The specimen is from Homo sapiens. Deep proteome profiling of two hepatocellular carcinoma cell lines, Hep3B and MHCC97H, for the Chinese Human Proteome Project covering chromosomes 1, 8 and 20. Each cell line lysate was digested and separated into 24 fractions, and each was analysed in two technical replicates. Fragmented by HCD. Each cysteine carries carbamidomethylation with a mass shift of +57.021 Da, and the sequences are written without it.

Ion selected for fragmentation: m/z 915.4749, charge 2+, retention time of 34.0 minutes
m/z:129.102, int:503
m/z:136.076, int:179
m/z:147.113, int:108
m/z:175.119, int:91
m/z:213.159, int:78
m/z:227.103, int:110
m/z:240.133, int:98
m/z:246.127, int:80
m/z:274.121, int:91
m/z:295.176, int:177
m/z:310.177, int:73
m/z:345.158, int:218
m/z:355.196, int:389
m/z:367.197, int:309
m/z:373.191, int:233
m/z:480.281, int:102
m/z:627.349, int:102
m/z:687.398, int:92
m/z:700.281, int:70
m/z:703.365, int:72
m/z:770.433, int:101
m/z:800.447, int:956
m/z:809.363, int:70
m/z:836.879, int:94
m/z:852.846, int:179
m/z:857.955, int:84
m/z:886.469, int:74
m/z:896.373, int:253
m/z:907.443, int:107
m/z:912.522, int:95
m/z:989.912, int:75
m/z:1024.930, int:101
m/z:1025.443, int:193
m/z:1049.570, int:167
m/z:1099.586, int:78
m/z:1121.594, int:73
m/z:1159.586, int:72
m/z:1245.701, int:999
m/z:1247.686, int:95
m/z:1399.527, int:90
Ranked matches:
1) (+42.01)-DDPSKPVHLTAFLGYK (prob. 0.98)
PTMs: acetylation on the N-terminus
Monoisotopic mass: 1828.9360 Da
Precursor mass error: -0.4 ppm
Explained intensity: 40%
Order not shown by the fragments: D1-S4, P6-V7, L9-A11
Peak labels: {"y1 +K": 147.113, "y2 +Y": 310.177, "y3 +G": 367.197, "y4 +L": 480.281, "y5 +F": 627.349, "y8 +LTA": 912.522, "y9 +H": 1049.570, "y11 +PV": 1245.701, "y12^2 +K": 687.398, "y1-H2O": 129.102, "y14-H2O^2": 770.433, "imm. Y": 136.076}